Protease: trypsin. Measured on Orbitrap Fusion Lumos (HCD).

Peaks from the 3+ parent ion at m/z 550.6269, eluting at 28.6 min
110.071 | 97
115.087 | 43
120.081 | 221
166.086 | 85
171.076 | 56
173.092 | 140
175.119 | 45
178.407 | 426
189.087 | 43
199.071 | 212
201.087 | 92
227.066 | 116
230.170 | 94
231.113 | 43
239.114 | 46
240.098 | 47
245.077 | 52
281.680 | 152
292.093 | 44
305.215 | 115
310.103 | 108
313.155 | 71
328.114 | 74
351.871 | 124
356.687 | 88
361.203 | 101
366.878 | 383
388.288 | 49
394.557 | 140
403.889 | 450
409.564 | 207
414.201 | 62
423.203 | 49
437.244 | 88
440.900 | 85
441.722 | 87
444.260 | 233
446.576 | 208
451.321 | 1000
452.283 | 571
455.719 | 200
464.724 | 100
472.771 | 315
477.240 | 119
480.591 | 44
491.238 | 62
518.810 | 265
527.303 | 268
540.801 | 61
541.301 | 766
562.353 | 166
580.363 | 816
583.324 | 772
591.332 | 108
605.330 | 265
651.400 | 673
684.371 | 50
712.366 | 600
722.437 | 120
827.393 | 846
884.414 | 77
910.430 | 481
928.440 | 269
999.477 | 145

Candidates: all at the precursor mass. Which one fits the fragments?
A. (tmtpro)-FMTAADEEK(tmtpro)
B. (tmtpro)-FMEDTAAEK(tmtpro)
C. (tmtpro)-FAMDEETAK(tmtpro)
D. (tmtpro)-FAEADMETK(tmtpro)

B, which is (tmtpro)-FMEDTAAEK(tmtpro). The number of matched b and y ions is 5 for A, 10 for B, 2 for C and 2 for D.

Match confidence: 99%
Matched peaks:
| m/z | ion |
|---|---|
| 451.321 | y1 |
| 580.363 | y2 |
| 651.400 | y3 |
| 722.437 | y4 |
| 452.283 | b1 |
| 583.324 | b2 |
| 712.366 | b3 |
| 827.393 | b4 |
| 928.440 | b5 |
| 999.477 | b6 |
| 562.353 | y2-H2O |
| 281.680 | y2-H2O++ |
| 910.430 | b5-H2O |
| 684.371 | a3 |
| 173.092 | int(TA) |
| 201.087 | int(AE) |
| 227.066 | int(ED-H2O) |
| 245.077 | int(ED) |
| 120.081 | imm F |
| 305.215 | cleaved tag |